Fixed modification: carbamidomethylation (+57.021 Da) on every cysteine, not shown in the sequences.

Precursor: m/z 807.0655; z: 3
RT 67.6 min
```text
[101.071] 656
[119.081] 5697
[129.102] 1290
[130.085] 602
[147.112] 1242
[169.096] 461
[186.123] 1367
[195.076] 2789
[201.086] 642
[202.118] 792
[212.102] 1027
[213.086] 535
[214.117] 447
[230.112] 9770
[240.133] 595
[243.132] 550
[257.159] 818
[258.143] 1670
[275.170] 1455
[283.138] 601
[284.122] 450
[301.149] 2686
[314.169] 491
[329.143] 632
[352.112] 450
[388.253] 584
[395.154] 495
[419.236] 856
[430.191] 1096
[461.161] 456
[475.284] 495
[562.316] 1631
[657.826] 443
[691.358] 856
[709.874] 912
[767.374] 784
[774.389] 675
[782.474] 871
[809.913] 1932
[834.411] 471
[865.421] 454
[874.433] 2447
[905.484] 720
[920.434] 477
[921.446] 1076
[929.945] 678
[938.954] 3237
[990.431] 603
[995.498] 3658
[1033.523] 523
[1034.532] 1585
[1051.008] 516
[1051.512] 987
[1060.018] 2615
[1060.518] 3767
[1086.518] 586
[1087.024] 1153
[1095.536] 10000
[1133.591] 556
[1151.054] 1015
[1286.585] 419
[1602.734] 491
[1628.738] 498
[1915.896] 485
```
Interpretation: no confident match

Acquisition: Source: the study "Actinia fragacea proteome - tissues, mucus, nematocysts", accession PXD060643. Derived from Actinia fragacea. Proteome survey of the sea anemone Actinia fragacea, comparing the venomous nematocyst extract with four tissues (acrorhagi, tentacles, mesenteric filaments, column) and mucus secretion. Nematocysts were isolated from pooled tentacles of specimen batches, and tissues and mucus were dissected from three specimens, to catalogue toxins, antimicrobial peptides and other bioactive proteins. Conditions of this sample: extract: SDT buffer protein extract, trypsin digest. Digest: trypsin. For these measurements the instrument was Q Exactive HF.